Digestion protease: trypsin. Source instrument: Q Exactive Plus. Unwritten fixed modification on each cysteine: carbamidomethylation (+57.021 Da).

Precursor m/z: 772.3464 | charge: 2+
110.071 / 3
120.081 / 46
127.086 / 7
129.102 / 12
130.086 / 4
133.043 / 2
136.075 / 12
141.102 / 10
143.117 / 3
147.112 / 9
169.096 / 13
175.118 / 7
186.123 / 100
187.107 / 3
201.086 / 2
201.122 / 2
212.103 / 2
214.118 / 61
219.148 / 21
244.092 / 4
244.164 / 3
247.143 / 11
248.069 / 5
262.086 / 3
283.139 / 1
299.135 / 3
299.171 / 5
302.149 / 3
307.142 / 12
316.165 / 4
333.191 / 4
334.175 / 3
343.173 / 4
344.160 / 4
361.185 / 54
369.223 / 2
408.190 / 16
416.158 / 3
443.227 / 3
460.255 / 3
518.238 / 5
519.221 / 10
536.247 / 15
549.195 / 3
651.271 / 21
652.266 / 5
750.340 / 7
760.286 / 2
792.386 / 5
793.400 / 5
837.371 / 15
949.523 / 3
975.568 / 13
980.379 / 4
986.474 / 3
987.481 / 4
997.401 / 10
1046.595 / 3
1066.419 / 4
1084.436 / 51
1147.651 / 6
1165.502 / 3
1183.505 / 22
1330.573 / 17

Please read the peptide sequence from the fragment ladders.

Precursor m/z 772.3464 at 2+ works out to 1542.678 Da neutral mass.

y series, reading in from the C-terminus, initial value water plus a proton (19.018):
y1 147.112: +128.094 = K
y2 307.142: +160.030 = C(+57.02)
y3 408.190: +101.048 = T
y4 536.247: +128.057 = Q
y5 651.271: +115.024 = D
y6 750.340: +99.069 = V
y7 837.371: +87.031 = S
y8 997.401: +160.030 = C(+57.02)
y9 1084.436: +87.035 = S
y10 1183.505: +99.069 = V
y11 1330.573: +147.068 = F
Spacing between the final y ion and MH+: 213.11 = a mass that would fit G + R, or N + V

b ions in order from the N-terminus, measured from a proton (1.007):
b2 214.118: +213.111 = a mass that would fit G + R, or N + V
b3 361.185: +147.067 = F
b4 460.255: +99.070 = V

From these steps alone: [213.111]FVSCSVDQTCK.

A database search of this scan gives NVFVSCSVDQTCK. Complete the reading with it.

The gap of 213.111 is NV, calculated 213.111.
Whole peptide: calculated 1542.681 Da, measured 1542.678.

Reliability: 0.99
Fragment matches:
120.08	imm(F)
129.10	y1-H2O
130.09	y1-NH3
133.04	imm(C(cam))
147.11	y1
169.10	int VS-H2O
186.12	a2
187.11	int VS
214.12	b2
219.15	int VF-CO
244.09	int DQ
247.14	int VF
248.07	int SC
262.09	int TC
307.14	y2
316.17	int FVS-H2O
333.19	a3
334.18	int FVS
343.17	b3-H2O
344.16	b3-NH3
361.19	b3
408.19	y3
443.23	b4-NH3
460.26	b4
518.24	y4-H2O
519.22	y4-NH3
536.25	y4
651.27	y5
750.34	y6
837.37	y7
980.38	y8-NH3
997.40	y8
1066.42	y9-H2O
1084.44	y9
1165.50	y10-H2O
1183.51	y10
1330.57	y11